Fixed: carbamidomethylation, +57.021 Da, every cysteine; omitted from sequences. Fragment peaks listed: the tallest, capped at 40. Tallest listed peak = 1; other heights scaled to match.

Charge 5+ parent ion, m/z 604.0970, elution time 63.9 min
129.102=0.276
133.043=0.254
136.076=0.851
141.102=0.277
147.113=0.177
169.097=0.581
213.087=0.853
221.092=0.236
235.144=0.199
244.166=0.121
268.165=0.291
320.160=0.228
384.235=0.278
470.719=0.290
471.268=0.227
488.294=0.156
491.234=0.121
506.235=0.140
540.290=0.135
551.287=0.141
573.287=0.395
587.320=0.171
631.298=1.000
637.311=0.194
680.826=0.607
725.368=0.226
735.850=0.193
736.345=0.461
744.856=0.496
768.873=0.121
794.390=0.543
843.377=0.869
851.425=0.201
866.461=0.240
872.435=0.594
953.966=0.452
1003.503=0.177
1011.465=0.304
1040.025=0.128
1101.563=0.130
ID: RVQSCPDPAVYGVVQSGDHIGRTCMVK (prob. 0.98)
Modified residues: only the fixed ones
Elemental formula: C126H206N40O40S3
Calculated mass: 3015.4477 Da
Error: +0.3 ppm
Explained intensity: 84%
Backbone bonds with an ion: 14 of 26
Neutral mass: 3015.449 Da
Stretches of unproven order: R1-Q3, P6-D7, G12-V14, G17-D18, H19-I20, G21-V26
What each peak is: y1 = 147.113 | y7 = 851.425 | y9 = 1101.563 | y9++ = 551.287 | y12++ = 680.826 | y13++ = 744.856 | y17++ = 953.966 | y18++ = 1003.503 | y20+++ = 725.368 | b3 = 384.235 | b4 = 471.268 | b5 = 631.298 | b7 = 843.377 | b8++ = 470.719 | b9 = 1011.465 | b9++ = 506.235 | b11++ = 637.311 | b16++ = 872.435 | y1-H2O = 129.102 | y13-H2O++ = 735.850 | y13-NH3++ = 736.345 | PA-CO internal = 141.102 | PA internal = 169.097 | PD internal = 213.087 | YG internal = 221.092 | PAV internal = 268.165 | VYG internal = 320.160 | PAVYGV internal = 587.320 | imm. C(cam) = 133.043 | imm. Y = 136.076

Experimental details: Digestion of the proteins employed trypsin. Data were collected with HCD fragmentation on Orbitrap Exploris 480.